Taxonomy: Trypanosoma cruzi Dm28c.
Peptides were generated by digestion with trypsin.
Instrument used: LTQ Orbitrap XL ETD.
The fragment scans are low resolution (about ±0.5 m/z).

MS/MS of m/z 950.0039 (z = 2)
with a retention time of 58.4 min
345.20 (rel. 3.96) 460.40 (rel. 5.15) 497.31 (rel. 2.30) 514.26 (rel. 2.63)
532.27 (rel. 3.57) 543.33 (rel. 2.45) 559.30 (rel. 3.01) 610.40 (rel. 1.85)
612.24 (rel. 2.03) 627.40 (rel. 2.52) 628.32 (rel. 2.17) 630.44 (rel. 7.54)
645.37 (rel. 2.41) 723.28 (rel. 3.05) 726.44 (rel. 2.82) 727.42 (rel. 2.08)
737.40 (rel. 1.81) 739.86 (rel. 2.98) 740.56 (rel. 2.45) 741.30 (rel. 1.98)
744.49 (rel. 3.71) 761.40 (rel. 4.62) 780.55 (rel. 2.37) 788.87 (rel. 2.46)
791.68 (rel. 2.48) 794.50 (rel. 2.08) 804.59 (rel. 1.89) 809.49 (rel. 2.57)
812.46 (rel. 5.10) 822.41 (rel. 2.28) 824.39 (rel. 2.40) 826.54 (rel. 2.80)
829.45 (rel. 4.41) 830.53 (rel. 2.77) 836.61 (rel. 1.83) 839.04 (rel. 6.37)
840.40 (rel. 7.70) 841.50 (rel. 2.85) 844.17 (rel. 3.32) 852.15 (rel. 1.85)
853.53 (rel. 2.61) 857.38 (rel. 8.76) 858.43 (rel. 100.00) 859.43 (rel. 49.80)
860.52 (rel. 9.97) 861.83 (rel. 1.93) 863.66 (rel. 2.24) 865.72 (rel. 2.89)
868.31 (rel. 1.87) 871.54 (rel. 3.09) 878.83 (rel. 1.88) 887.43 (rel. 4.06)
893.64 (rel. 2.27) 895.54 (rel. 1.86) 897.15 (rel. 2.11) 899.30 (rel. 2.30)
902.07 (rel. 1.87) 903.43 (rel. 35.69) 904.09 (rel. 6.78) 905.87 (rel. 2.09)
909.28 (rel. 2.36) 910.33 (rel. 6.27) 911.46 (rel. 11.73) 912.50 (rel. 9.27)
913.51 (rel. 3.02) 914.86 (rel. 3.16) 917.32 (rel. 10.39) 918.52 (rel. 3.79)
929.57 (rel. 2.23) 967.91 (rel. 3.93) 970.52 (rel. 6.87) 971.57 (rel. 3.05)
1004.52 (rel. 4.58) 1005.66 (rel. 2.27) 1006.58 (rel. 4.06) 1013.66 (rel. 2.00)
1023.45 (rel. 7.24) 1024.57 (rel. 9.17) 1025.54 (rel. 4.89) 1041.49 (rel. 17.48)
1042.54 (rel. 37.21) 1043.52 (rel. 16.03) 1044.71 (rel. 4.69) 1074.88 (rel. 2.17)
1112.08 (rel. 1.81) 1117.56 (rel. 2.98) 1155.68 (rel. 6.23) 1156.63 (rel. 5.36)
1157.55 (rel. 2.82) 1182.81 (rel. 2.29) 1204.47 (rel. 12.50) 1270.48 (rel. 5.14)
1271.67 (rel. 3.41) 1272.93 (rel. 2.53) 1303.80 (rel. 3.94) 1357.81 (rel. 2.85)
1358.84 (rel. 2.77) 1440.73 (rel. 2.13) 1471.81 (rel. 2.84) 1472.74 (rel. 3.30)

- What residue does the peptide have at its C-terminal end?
  Arginine (R)

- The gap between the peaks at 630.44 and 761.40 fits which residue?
  They sit 130.96 apart, and that matches methionine (M) (residue mass 131.04).

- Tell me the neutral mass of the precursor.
  The expression (m/z − 1.00728) × 2 evaluates to 1897.993 Da.

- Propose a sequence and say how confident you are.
  VISQNSDLLAPMAVDAVR (99%)

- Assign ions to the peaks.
  y3 345.20 | a5 514.26 | y5 559.30 | y6 630.44 | y7 761.40 | a8 829.45 | b8 857.38 | y8 858.43 | y8 M+1 859.43 | y9-H2O 911.46 | b9 970.52 | b9 M+1 971.57 | b10-H2O 1023.45 | y10-H2O or b10-NH3 1024.57 | b10 1041.49 | y10 1042.54 | y10 M+1 1043.52 | y11 1155.68 | y11 M+1 1156.63 | y14 1471.81

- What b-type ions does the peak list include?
  b8, b9 and b10.

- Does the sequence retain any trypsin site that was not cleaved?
  No missed cleavages.